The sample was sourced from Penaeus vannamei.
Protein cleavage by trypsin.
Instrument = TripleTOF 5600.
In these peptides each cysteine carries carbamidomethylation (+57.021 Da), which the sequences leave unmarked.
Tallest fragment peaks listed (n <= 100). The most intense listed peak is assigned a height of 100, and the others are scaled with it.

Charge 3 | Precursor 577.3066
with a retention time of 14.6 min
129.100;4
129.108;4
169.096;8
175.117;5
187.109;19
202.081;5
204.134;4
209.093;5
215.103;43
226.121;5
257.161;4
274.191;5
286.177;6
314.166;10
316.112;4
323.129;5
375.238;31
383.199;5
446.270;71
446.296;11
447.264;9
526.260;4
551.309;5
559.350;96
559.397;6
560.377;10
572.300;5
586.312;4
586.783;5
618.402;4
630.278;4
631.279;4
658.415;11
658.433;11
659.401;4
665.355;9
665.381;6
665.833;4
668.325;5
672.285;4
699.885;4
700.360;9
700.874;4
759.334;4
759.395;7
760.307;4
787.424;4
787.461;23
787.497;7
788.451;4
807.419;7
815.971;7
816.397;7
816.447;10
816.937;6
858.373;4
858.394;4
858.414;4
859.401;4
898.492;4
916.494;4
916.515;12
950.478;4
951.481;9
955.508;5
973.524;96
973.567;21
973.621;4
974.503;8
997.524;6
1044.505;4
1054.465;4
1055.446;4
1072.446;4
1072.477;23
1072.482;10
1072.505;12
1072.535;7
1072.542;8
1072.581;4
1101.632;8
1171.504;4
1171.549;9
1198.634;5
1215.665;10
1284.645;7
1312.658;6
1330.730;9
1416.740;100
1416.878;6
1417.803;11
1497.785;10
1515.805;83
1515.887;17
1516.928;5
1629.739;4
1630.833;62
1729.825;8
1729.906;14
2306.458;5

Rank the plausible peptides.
{"VDVSNNKGEEVLATVR": "99%"}

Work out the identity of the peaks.
175.12: y1
274.19: y2
375.24: y3
446.27: y4
559.35: y5
658.43: y6
787.46: y7
916.52: y8
973.52: y9
1101.63: y10
551.31: y10 2+
1215.67: y11
665.36: y12 2+
1416.74: y13
1515.81: y14
1630.83: y15
215.10: b2
314.17: b3
1072.48: b10
1171.55: b11
1284.65: b12
257.16: y2-NH3
898.49: y8-H2O
955.51: y9-H2O
1198.63: y11-NH3
1312.66: y12-NH3
700.36: y13-NH3 2+
1497.79: y14-H2O
807.42: y15-NH3 2+
383.20: b4-H2O
1054.47: b10-H2O
1055.45: b10-NH3
187.11: a2
286.18: a3
1729.91: precursor
202.08: int. SN
316.11: int. GEE